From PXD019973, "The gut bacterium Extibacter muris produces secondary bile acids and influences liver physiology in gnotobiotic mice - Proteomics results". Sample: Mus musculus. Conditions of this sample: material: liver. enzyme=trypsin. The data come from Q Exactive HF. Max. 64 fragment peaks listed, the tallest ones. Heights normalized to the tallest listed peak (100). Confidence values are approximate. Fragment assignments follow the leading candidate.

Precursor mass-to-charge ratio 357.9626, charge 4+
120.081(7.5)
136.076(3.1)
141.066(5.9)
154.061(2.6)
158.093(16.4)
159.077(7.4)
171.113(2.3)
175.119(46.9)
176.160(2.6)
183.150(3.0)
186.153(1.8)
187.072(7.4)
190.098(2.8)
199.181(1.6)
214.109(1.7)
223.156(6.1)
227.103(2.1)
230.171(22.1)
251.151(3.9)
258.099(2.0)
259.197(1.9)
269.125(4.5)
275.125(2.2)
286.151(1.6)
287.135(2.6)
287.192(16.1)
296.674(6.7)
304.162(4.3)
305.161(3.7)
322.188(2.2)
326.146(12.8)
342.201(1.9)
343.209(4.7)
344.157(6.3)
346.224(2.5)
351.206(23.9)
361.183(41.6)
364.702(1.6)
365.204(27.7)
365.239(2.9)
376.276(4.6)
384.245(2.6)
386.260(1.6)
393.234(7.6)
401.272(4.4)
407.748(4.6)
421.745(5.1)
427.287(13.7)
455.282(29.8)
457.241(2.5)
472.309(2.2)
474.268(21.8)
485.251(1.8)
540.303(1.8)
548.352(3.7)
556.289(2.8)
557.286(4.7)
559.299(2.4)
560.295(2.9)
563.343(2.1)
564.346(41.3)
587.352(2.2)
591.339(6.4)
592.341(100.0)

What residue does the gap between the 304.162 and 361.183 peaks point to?
The interval measures 57.021 and matches glycine (G), residue mass 57.021.

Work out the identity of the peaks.
158.093 = y1-NH3, 159.077 = GE-CO internal, 171.113 = LG internal, 175.119 = y1, 187.072 = GE internal, 223.156 = HL-CO internal, 230.171 = intact tag, 251.151 = HL internal, 259.197 = a1, 275.125 = HH internal, 286.151 = y2-H2O, 287.135 = y2-NH3, 287.192 = b1, 296.674 = b4^2, 304.162 = y2, 344.157 = y3-NH3, 361.183 = y3, 365.204 = b5^2, 384.245 = b2, 421.745 = b6^2, 427.287 = a3, 455.282 = b3, 457.241 = y4-NH3, 474.268 = y4, 563.343 = b9^2, 564.346 = a4, 587.352 = y5, 592.341 = b4

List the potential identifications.
[+229.1629]-GPAHHLLLGER
Est. probability: 99%

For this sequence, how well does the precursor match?
Theoretical m/z 357.9623; mass error +0.9 ppm.